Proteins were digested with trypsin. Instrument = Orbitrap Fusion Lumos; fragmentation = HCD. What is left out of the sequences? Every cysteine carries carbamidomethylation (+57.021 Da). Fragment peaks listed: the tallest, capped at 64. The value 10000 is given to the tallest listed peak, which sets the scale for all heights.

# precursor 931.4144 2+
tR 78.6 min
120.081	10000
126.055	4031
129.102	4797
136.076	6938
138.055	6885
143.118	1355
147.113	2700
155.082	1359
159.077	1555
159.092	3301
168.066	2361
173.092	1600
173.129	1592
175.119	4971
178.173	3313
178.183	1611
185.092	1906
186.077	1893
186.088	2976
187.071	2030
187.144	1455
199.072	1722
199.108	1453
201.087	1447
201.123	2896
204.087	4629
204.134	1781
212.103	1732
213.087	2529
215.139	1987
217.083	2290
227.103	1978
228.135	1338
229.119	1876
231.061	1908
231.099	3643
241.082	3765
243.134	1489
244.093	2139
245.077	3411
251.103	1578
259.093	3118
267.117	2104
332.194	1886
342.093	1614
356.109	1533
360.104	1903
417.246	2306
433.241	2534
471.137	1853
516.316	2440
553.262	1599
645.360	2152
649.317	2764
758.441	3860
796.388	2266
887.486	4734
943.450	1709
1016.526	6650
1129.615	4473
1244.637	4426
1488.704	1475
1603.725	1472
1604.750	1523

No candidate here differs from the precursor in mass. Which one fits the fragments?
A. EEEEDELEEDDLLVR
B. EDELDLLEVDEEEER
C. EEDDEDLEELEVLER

The answer is C.

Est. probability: 0.99
Peak annotations:
175.119,y1
231.099,a2
241.082,b2-H2O
259.093,b2
342.093,internal EDD-H2O
356.109,b3-H2O
360.104,internal EDD
417.246,y3
471.137,b4-H2O
516.316,y4
645.360,y5
758.441,y6
887.486,y7
1016.526,y8
1129.615,y9
1244.637,y10
1488.704,y12
1603.725,y13